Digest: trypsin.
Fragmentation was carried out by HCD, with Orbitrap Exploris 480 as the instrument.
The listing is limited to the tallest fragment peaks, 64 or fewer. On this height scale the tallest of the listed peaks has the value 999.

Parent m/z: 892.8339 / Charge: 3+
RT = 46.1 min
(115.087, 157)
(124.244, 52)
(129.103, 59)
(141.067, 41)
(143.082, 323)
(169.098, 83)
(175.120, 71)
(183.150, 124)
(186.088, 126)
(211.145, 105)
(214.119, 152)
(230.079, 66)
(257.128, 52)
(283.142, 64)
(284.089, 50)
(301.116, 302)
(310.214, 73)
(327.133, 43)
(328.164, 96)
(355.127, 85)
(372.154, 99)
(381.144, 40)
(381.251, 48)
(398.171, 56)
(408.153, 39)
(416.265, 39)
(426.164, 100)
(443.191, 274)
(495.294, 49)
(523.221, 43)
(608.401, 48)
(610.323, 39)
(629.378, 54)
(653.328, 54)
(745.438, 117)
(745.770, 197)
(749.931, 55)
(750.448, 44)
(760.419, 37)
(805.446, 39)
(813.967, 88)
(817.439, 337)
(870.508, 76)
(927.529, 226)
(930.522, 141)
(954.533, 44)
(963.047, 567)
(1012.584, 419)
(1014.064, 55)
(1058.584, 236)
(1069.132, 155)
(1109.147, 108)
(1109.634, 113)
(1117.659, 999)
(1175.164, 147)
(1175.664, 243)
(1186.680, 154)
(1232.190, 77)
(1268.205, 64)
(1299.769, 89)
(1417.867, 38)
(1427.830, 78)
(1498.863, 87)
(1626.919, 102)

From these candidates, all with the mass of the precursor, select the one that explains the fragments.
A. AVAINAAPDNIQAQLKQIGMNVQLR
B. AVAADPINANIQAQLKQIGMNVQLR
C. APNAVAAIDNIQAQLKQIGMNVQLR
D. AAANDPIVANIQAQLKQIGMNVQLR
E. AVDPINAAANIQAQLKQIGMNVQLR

It's D: AAANDPIVANIQAQLKQIGMNVQLR. Tally of matched b and y ions: 16 for A, 17 for B, 18 for C, 27 for D and 18 for E.

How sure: almost certain, 99%
Peaks accounted for: 115.087 [a2], 143.082 [b2], 175.120 [y1], 183.150 [int(PI-CO)], 186.088 [int(AN)], 211.145 [int(PI)], 214.119 [b3], 230.079 [int(ND)], 257.128 [int(AAN)], 301.116 [int(AND)], 310.214 [int(PIV)], 327.133 [int(NDP)], 328.164 [b4], 372.154 [int(AAND)], 381.251 [int(PIVA)], 398.171 [int(ANDP)], 416.265 [y3], 426.164 [b5-NH3], 443.191 [b5], 495.294 [int(PIVAN)], 523.221 [b6-NH3], 629.378 [y5], 653.328 [b7], 749.931 [y13++], 760.419 [y6], 805.446 [y14-NH3++], 813.967 [y14++], 817.439 [y7], 870.508 [y15++], 927.529 [y16++], 930.522 [y8], 954.533 [y17-NH3++], 963.047 [y17++], 1012.584 [y18++], 1058.584 [y9], 1069.132 [y19++], 1109.147 [y20-NH3++], 1117.659 [y20++], 1175.164 [y21++], 1175.664 [y21++ iso1], 1186.680 [y10], 1232.190 [y22++], 1299.769 [y11], 1427.830 [y12], 1498.863 [y13], 1626.919 [y14]